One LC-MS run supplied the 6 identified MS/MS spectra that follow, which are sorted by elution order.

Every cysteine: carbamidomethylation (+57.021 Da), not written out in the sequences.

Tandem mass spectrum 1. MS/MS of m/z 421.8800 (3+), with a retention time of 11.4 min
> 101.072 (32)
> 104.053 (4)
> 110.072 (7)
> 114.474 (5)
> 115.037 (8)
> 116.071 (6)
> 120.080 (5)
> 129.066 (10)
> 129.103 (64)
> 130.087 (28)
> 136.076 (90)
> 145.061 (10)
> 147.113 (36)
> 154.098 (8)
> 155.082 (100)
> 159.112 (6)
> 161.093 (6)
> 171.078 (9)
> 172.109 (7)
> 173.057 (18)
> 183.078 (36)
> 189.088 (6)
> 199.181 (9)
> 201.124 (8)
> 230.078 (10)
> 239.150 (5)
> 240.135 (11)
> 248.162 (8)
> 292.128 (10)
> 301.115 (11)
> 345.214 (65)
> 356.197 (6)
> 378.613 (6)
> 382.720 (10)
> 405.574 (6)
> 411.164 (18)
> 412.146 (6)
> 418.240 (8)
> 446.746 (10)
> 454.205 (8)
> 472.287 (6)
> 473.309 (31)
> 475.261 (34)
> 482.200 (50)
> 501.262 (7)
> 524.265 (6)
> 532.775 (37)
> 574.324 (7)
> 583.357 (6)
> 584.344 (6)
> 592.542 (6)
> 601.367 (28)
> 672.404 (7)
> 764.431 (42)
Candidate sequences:
* QAN[Deamidated]GGAYQKPTK: high
Modifications: deamidation on N3
Chemical formula: C54H86N16O19
Measured neutral mass: 1262.618 Da
Labelled peaks:
> 101.072 (32) "a1"
> 104.053 (4) "unknown"
> 110.072 (7) "unknown"
> 114.474 (5) "unknown"
> 115.037 (8) "unknown"
> 116.071 (6) "y2-NH3 2+"
> 120.080 (5) "unknown"
> 129.066 (10) "internal GA"
> 129.103 (64) "y1-H2O"
> 130.087 (28) "y1-NH3"
> 136.076 (90) "Y immonium"
> 145.061 (10) "internal N[Deamidated]G-CO"
> 147.113 (36) "y1"
> 154.098 (8) "unknown"
> 155.082 (100) "unknown"
> 159.112 (6) "unknown"
> 161.093 (6) "unknown"
> 171.078 (9) "unknown"
> 172.109 (7) "a2"
> 173.057 (18) "internal N[Deamidated]G"
> 183.078 (36) "b2-NH3"
> 189.088 (6) "unknown"
> 199.181 (9) "unknown"
> 201.124 (8) "unknown"
> 230.078 (10) "internal N[Deamidated]GG"
> 239.150 (5) "unknown"
> 240.135 (11) "unknown"
> 248.162 (8) "y2"
> 292.128 (10) "internal YQ"
> 301.115 (11) "internal AN[Deamidated]GG"
> 345.214 (65) "y3"
> 356.197 (6) "unknown"
> 378.613 (6) "unknown"
> 382.720 (10) "y6 2+"
> 405.574 (6) "unknown"
> 411.164 (18) "b5-H2O"
> 412.146 (6) "b5-NH3"
> 418.240 (8) "y7 2+"
> 446.746 (10) "y8 2+"
> 454.205 (8) "unknown"
> 472.287 (6) "unknown"
> 473.309 (31) "y4"
> 475.261 (34) "y9 2+"
> 482.200 (50) "b6-H2O"
> 501.262 (7) "unknown"
> 524.265 (6) "y10-NH3 2+"
> 532.775 (37) "y10 2+"
> 574.324 (7) "unknown"
> 583.357 (6) "y5-H2O"
> 584.344 (6) "y5-NH3"
> 592.542 (6) "unknown"
> 601.367 (28) "y5"
> 672.404 (7) "unknown"
> 764.431 (42) "y6"

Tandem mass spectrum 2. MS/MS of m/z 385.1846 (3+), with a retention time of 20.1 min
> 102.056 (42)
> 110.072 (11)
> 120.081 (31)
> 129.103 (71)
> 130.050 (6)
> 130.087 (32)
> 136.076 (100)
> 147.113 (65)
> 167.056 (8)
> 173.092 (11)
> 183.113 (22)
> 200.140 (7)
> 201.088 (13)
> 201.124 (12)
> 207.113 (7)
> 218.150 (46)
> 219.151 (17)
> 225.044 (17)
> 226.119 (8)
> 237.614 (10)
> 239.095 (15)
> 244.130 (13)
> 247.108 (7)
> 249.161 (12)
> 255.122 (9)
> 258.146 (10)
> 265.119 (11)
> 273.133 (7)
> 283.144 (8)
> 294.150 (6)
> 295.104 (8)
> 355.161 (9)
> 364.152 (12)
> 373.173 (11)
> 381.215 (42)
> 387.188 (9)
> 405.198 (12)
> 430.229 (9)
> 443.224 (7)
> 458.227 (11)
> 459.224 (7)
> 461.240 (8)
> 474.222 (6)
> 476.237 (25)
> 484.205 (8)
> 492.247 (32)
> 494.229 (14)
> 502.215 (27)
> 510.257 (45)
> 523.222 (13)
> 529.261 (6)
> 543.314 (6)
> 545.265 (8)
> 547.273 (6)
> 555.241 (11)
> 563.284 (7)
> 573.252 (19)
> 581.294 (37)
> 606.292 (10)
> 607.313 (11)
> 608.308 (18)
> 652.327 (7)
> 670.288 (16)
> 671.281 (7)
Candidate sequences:
* N[Deamidated]KEEAAEYAK: very high
Modifications: deamidation on N1
Chemical formula: C49H76N12O20
Measured neutral mass: 1152.532 Da
Labelled peaks:
> 102.056 (42) "E immonium"
> 110.072 (11) "unknown"
> 120.081 (31) "unknown"
> 129.103 (71) "y1-H2O"
> 130.050 (6) "unknown"
> 130.087 (32) "y1-NH3"
> 136.076 (100) "Y immonium"
> 147.113 (65) "y1"
> 167.056 (8) "unknown"
> 173.092 (11) "internal EA-CO"
> 183.113 (22) "unknown"
> 200.140 (7) "y2-H2O"
> 201.088 (13) "internal EA"
> 201.124 (12) "y2-NH3"
> 207.113 (7) "unknown"
> 218.150 (46) "y2"
> 219.151 (17) "unknown"
> 225.044 (17) "unknown"
> 226.119 (8) "b2-H2O"
> 237.614 (10) "unknown"
> 239.095 (15) "unknown"
> 244.130 (13) "b2"
> 247.108 (7) "unknown"
> 249.161 (12) "unknown"
> 255.122 (9) "unknown"
> 258.146 (10) "internal KE"
> 265.119 (11) "unknown"
> 273.133 (7) "unknown"
> 283.144 (8) "unknown"
> 294.150 (6) "unknown"
> 295.104 (8) "unknown"
> 355.161 (9) "b3-H2O"
> 364.152 (12) "internal AEY"
> 373.173 (11) "b3"
> 381.215 (42) "y3"
> 387.188 (9) "internal KEE"
> 405.198 (12) "unknown"
> 430.229 (9) "unknown"
> 443.224 (7) "unknown"
> 458.227 (11) "internal KEEA"
> 459.224 (7) "unknown"
> 461.240 (8) "unknown"
> 474.222 (6) "a4"
> 476.237 (25) "unknown"
> 484.205 (8) "b4-H2O"
> 492.247 (32) "y4-H2O"
> 494.229 (14) "unknown"
> 502.215 (27) "b4"
> 510.257 (45) "y4"
> 523.222 (13) "unknown"
> 529.261 (6) "unknown"
> 543.314 (6) "unknown"
> 545.265 (8) "unknown"
> 547.273 (6) "unknown"
> 555.241 (11) "b5-H2O"
> 563.284 (7) "y5-H2O"
> 573.252 (19) "b5"
> 581.294 (37) "y5"
> 606.292 (10) "unknown"
> 607.313 (11) "unknown"
> 608.308 (18) "unknown"
> 652.327 (7) "y6"
> 670.288 (16) "unknown"
> 671.281 (7) "unknown"

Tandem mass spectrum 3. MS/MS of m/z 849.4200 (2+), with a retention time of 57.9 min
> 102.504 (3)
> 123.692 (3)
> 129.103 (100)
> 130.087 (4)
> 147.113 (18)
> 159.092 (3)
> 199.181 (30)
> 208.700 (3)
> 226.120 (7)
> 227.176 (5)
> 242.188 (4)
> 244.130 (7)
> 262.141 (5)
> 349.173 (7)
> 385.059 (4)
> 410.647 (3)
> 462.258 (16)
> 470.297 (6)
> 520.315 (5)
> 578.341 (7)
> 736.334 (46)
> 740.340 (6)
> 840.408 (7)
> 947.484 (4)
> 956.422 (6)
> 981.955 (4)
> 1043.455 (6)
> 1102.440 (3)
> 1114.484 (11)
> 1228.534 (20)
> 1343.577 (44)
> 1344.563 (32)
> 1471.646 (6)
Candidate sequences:
* LIKN[Deamidated]NASTDYDLSDK: very high
Modifications: deamidation on N4
Chemical formula: C72H116N18O29
Measured neutral mass: 1696.825 Da
Labelled peaks:
> 102.504 (3) "unknown"
> 123.692 (3) "unknown"
> 129.103 (100) "y1-H2O"
> 130.087 (4) "y1-NH3"
> 147.113 (18) "y1"
> 159.092 (3) "unknown"
> 199.181 (30) "a2"
> 208.700 (3) "unknown"
> 226.120 (7) "unknown"
> 227.176 (5) "b2"
> 242.188 (4) "internal IK"
> 244.130 (7) "y2-H2O"
> 262.141 (5) "y2"
> 349.173 (7) "y3"
> 385.059 (4) "unknown"
> 410.647 (3) "unknown"
> 462.258 (16) "y4"
> 470.297 (6) "b4"
> 520.315 (5) "unknown"
> 578.341 (7) "unknown"
> 736.334 (46) "y13 2+"
> 740.340 (6) "y6"
> 840.408 (7) "parent-H2O 2+"
> 947.484 (4) "unknown"
> 956.422 (6) "y8"
> 981.955 (4) "unknown"
> 1043.455 (6) "y9"
> 1102.440 (3) "unknown"
> 1114.484 (11) "y10"
> 1228.534 (20) "y11"
> 1343.577 (44) "y12"
> 1344.563 (32) "unknown"
> 1471.646 (6) "y13"

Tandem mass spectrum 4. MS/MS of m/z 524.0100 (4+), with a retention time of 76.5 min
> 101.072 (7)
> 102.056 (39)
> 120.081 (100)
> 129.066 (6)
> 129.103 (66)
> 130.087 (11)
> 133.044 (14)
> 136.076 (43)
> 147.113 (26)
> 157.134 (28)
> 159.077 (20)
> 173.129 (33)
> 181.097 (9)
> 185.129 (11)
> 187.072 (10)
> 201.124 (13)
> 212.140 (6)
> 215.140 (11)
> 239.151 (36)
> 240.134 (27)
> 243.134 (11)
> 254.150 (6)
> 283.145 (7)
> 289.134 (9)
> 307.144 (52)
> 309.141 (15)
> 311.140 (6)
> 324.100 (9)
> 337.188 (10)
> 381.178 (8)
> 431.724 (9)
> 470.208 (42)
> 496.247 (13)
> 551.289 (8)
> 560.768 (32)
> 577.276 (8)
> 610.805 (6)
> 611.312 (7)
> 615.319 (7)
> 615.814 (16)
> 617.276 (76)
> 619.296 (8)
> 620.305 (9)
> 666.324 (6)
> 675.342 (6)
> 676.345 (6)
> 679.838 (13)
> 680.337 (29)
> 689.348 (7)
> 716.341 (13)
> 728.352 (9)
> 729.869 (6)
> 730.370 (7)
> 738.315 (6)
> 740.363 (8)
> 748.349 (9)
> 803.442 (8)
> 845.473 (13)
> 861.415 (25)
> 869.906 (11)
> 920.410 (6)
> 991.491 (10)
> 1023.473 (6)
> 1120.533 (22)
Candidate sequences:
* QKPPADLRPDEEVFYCK selected as M+1: high
* Q[Deamidated]KPPADLRPDEEVFYCK: very low
The extra dalton could be deamidation or an isotope peak.
Modifications: only the fixed ones
Chemical formula: C93H142N24O29S
Measured neutral mass: 2092.011 Da (M+1 peak)
Labelled peaks (top candidate):
> 101.072 (7) "a1"
> 102.056 (39) "E immonium"
> 120.081 (100) "F immonium"
> 129.066 (6) "unknown"
> 129.103 (66) "y1-H2O"
> 130.087 (11) "y1-NH3"
> 133.044 (14) "C(cam) immonium"
> 136.076 (43) "Y immonium"
> 147.113 (26) "y1"
> 157.134 (28) "unknown"
> 159.077 (20) "internal AD-CO"
> 173.129 (33) "unknown"
> 181.097 (9) "unknown"
> 185.129 (11) "unknown"
> 187.072 (10) "internal AD"
> 201.124 (13) "unknown"
> 212.140 (6) "unknown"
> 215.140 (11) "unknown"
> 239.151 (36) "b2-H2O"
> 240.134 (27) "b2-NH3"
> 243.134 (11) "unknown"
> 254.150 (6) "unknown"
> 283.145 (7) "internal FY-CO"
> 289.134 (9) "y2-H2O"
> 307.144 (52) "y2"
> 309.141 (15) "y4 2+"
> 311.140 (6) "internal FY"
> 324.100 (9) "internal YC"
> 337.188 (10) "b3-NH3"
> 381.178 (8) "internal PPAD"
> 431.724 (9) "unknown"
> 470.208 (42) "y3"
> 496.247 (13) "unknown"
> 551.289 (8) "b10-NH3 2+"
> 560.768 (32) "unknown"
> 577.276 (8) "unknown"
> 610.805 (6) "unknown"
> 611.312 (7) "unknown"
> 615.319 (7) "b11-H2O 2+"
> 615.814 (16) "b11-NH3 2+"
> 617.276 (76) "y4"
> 619.296 (8) "unknown"
> 620.305 (9) "b6-NH3"
> 666.324 (6) "unknown"
> 675.342 (6) "unknown"
> 676.345 (6) "unknown"
> 679.838 (13) "b12-H2O 2+"
> 680.337 (29) "b12-NH3 2+"
> 689.348 (7) "unknown"
> 716.341 (13) "y5"
> 728.352 (9) "y11 2+"
> 729.869 (6) "b13-NH3 2+"
> 730.370 (7) "b13-NH3 2+ M+1"
> 738.315 (6) "unknown"
> 740.363 (8) "unknown"
> 748.349 (9) "unknown"
> 803.442 (8) "unknown"
> 845.473 (13) "unknown"
> 861.415 (25) "unknown"
> 869.906 (11) "y14 2+"
> 920.410 (6) "unknown"
> 991.491 (10) "unknown"
> 1023.473 (6) "unknown"
> 1120.533 (22) "unknown"

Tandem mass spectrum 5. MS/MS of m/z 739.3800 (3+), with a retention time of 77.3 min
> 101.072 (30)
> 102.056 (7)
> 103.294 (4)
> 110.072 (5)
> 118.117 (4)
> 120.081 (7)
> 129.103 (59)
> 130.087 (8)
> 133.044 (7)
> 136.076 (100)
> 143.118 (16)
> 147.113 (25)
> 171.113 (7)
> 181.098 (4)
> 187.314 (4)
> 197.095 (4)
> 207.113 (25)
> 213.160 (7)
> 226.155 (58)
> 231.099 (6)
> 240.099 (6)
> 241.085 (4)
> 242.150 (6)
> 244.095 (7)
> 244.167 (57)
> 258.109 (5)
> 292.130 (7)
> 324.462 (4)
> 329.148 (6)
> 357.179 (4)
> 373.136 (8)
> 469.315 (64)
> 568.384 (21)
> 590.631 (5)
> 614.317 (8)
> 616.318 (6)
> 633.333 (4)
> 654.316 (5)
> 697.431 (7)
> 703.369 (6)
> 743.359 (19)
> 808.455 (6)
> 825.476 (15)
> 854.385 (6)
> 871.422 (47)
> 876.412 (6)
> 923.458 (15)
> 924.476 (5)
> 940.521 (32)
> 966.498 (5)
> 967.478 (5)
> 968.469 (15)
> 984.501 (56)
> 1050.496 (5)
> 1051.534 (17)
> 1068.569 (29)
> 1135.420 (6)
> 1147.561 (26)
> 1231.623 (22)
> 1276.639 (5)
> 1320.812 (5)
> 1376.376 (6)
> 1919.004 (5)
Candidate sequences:
* KNEELEQLYQDQEVPKPK selected as M+1: high
Modifications: none
Chemical formula: C97H155N25O34
Measured neutral mass: 2215.118 Da (M+1 peak)
Labelled peaks:
> 101.072 (30) "Q immonium"
> 102.056 (7) "E immonium"
> 103.294 (4) "unknown"
> 110.072 (5) "unknown"
> 118.117 (4) "unknown"
> 120.081 (7) "unknown"
> 129.103 (59) "y1-H2O"
> 130.087 (8) "y1-NH3"
> 133.044 (7) "unknown"
> 136.076 (100) "Y immonium"
> 143.118 (16) "unknown"
> 147.113 (25) "y1"
> 171.113 (7) "unknown"
> 181.098 (4) "unknown"
> 187.314 (4) "unknown"
> 197.095 (4) "unknown"
> 207.113 (25) "unknown"
> 213.160 (7) "unknown"
> 226.155 (58) "y2-H2O"
> 231.099 (6) "unknown"
> 240.099 (6) "internal EQ-H2O"
> 241.085 (4) "unknown"
> 242.150 (6) "internal QL"
> 244.095 (7) "internal NE"
> 244.167 (57) "y2"
> 258.109 (5) "internal EQ"
> 292.130 (7) "internal YQ"
> 324.462 (4) "unknown"
> 329.148 (6) "unknown"
> 357.179 (4) "internal QEV"
> 373.136 (8) "internal NEE"
> 469.315 (64) "y4"
> 568.384 (21) "y5"
> 590.631 (5) "unknown"
> 614.317 (8) "b5"
> 616.318 (6) "y10 2+"
> 633.333 (4) "unknown"
> 654.316 (5) "unknown"
> 697.431 (7) "y6"
> 703.369 (6) "unknown"
> 743.359 (19) "b6"
> 808.455 (6) "y7-NH3"
> 825.476 (15) "y7"
> 854.385 (6) "b7-NH3"
> 871.422 (47) "b7"
> 876.412 (6) "unknown"
> 923.458 (15) "unknown"
> 924.476 (5) "unknown"
> 940.521 (32) "y8"
> 966.498 (5) "b8-H2O"
> 967.478 (5) "b8-NH3"
> 968.469 (15) "unknown"
> 984.501 (56) "b8"
> 1050.496 (5) "unknown"
> 1051.534 (17) "y9-NH3"
> 1068.569 (29) "y9"
> 1135.420 (6) "unknown"
> 1147.561 (26) "b9"
> 1231.623 (22) "y10"
> 1276.639 (5) "unknown"
> 1320.812 (5) "unknown"
> 1376.376 (6) "unknown"
> 1919.004 (5) "unknown"

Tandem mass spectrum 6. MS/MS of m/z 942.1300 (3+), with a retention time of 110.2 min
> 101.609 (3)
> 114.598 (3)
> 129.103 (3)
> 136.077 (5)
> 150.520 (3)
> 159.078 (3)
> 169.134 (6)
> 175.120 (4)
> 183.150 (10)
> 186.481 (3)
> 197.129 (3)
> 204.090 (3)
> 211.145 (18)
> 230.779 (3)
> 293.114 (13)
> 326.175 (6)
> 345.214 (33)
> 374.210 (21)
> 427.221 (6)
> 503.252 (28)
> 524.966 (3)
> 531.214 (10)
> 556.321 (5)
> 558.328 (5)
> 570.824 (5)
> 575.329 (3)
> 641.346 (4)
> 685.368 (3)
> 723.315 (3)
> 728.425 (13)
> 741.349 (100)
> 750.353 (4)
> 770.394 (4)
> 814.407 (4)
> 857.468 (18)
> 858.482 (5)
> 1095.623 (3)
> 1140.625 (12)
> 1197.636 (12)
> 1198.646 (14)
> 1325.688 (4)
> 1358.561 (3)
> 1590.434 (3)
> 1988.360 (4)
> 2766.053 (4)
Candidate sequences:
* PVETTLENNEGGQEQGPSVEGLNVPTK selected as M+1: high
Modifications: none
Chemical formula: C118H191N33O47
Measured neutral mass: 2823.368 Da (M+1 peak)
Labelled peaks:
> 101.609 (3) "unknown"
> 114.598 (3) "unknown"
> 129.103 (3) "y1-H2O"
> 136.077 (5) "unknown"
> 150.520 (3) "unknown"
> 159.078 (3) "unknown"
> 169.134 (6) "a2"
> 175.120 (4) "unknown"
> 183.150 (10) "unknown"
> 186.481 (3) "unknown"
> 197.129 (3) "b2"
> 204.090 (3) "unknown"
> 211.145 (18) "unknown"
> 230.779 (3) "unknown"
> 293.114 (13) "unknown"
> 326.175 (6) "b3"
> 345.214 (33) "y3"
> 374.210 (21) "unknown"
> 427.221 (6) "b4"
> 503.252 (28) "unknown"
> 524.966 (3) "unknown"
> 531.214 (10) "unknown"
> 556.321 (5) "unknown"
> 558.328 (5) "y5"
> 570.824 (5) "y11 2+"
> 575.329 (3) "unknown"
> 641.346 (4) "b6"
> 685.368 (3) "unknown"
> 723.315 (3) "unknown"
> 728.425 (13) "y7"
> 741.349 (100) "unknown"
> 750.353 (4) "unknown"
> 770.394 (4) "b7"
> 814.407 (4) "unknown"
> 857.468 (18) "y8"
> 858.482 (5) "unknown"
> 1095.623 (3) "unknown"
> 1140.625 (12) "y11"
> 1197.636 (12) "y12"
> 1198.646 (14) "y12 M+1"
> 1325.688 (4) "y13"
> 1358.561 (3) "unknown"
> 1590.434 (3) "unknown"
> 1988.360 (4) "unknown"
> 2766.053 (4) "unknown"

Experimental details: Sample species: Homo sapiens. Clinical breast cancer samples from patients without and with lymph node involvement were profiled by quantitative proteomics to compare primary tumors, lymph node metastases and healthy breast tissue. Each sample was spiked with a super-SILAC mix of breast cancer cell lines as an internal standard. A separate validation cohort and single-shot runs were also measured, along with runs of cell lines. Sample details: strain: HMEC; material: cell line. The sample was digested using trypsin. Fragmentation | HCD.